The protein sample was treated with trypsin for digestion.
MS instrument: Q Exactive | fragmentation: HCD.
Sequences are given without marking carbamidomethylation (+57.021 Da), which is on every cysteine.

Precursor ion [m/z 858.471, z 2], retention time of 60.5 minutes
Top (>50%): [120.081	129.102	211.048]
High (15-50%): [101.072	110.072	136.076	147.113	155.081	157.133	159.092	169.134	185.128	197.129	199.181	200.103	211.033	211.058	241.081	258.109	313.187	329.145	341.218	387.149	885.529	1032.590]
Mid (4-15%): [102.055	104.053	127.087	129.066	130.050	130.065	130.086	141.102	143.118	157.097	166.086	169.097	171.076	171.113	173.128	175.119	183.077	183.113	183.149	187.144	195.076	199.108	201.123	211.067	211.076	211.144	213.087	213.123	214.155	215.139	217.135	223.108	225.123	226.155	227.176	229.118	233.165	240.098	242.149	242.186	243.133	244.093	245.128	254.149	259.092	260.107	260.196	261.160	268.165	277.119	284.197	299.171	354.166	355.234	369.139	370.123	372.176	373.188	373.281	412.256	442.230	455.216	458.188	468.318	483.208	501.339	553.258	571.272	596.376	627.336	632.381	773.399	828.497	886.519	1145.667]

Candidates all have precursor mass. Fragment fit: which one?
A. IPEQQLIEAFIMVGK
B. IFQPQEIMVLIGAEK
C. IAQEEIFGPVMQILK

(C)

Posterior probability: 99%
Identified fragments: 147.113 y1; 260.196 y2; 373.281 y3; 501.339 y4; 632.381 y5; 828.497 y7; 885.529 y8; 1032.590 y9; 1145.667 y10; 185.128 b2; 313.187 b3; 442.230 b4; 571.272 b5; 129.102 y1-H2O; 130.086 y1-NH3; 242.186 y2-H2O; 553.258 b5-H2O; 157.133 a2; 254.149 GPV internal; 329.145 AQE internal; 354.166 EEI-H2O internal; 355.234 QIL internal; 369.139 QEE-H2O internal; 372.176 EEI internal; 373.188 MQI internal; 387.149 QEE internal; 458.188 AQEE internal; 101.072 immonium Q; 102.055 immonium E; 104.053 immonium M; 120.081 immonium F